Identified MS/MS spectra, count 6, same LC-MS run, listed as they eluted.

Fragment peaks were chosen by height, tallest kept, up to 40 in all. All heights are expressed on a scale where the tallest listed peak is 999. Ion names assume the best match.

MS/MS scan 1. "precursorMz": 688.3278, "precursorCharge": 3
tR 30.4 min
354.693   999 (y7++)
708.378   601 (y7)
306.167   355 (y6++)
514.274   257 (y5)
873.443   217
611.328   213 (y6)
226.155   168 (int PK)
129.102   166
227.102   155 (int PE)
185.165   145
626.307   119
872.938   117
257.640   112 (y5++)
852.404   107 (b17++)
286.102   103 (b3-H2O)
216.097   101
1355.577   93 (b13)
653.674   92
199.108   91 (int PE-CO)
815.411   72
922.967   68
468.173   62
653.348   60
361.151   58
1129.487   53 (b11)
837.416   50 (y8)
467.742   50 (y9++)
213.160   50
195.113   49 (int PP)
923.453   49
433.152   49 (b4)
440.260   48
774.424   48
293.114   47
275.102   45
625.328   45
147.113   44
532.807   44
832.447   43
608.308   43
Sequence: DSTEAPKPESSPEPPPGQGR (prob. 90%)

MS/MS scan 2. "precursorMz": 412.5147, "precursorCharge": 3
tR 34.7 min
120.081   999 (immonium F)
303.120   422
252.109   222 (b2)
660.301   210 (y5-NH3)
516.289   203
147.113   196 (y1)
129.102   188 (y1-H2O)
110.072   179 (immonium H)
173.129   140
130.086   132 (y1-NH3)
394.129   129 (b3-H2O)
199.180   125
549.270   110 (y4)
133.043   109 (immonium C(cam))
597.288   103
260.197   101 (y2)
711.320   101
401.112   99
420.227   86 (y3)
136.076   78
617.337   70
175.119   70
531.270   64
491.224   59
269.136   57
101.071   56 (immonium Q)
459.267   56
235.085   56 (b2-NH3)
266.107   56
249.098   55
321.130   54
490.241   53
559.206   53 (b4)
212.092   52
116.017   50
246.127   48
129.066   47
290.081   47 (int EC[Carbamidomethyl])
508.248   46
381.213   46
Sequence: HNC[Carbamidomethyl]FQEC[Carbamidomethyl]LK (prob. 99%)

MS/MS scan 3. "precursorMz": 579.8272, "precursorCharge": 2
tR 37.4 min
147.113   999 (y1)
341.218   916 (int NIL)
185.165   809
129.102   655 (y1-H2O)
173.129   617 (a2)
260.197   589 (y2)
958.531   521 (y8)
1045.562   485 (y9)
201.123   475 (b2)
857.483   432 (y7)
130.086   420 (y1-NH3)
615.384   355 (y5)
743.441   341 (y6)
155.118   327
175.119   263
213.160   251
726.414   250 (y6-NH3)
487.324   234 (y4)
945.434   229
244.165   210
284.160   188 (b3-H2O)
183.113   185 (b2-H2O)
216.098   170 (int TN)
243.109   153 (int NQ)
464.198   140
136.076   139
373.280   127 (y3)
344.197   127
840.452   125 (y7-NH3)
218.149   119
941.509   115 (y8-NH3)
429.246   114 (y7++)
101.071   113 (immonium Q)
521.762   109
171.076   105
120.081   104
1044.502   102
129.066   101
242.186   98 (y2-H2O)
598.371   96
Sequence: LSTNQQNILK (prob. 99%)

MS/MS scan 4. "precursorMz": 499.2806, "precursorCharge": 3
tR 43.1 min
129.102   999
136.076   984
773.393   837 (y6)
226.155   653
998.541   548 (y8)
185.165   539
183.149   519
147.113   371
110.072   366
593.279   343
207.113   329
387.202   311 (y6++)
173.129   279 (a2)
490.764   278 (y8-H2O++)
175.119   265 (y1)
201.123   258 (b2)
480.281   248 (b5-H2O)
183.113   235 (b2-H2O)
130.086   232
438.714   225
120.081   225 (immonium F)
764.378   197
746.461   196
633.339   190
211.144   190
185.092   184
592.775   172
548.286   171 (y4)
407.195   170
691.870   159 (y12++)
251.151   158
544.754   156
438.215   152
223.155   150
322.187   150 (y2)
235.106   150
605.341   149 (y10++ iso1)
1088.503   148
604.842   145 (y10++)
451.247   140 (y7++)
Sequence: ISSPIPKPQPEFR (prob. 99%)

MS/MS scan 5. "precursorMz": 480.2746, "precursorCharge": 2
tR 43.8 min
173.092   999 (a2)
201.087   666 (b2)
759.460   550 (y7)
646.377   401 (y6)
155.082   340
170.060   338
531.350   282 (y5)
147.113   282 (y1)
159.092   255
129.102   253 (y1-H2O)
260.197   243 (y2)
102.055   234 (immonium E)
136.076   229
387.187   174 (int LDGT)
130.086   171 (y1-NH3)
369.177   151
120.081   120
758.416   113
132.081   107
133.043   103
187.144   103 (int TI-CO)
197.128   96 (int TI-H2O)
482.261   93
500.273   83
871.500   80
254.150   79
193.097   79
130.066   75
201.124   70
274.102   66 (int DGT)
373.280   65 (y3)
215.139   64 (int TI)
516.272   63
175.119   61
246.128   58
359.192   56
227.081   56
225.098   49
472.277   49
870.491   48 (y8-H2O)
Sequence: AELDGTILK (prob. 99%)

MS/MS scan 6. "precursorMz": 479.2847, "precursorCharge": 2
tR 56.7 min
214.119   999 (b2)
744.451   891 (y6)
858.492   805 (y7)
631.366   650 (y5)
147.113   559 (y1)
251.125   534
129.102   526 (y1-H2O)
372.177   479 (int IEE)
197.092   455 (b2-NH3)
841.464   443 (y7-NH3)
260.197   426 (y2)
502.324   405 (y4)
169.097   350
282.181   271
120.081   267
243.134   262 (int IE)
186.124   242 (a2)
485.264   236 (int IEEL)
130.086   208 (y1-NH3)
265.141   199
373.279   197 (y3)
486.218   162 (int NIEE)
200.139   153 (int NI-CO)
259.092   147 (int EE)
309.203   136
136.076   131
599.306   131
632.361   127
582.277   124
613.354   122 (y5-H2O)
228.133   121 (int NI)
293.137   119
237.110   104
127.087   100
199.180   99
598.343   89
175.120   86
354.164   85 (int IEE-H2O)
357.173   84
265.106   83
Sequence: VNIEELLK (prob. 99%)

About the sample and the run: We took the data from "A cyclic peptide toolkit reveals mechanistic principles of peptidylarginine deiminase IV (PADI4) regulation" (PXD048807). Sample: Mus musculus. The sample: strain: E14 mouse embryonic stem cells; material: cell lysate; genotype: stable expression of human PADI4; extract: cyclic peptide pull-down. Digestion enzyme: trypsin. Data were collected with HCD fragmentation on Q Exactive.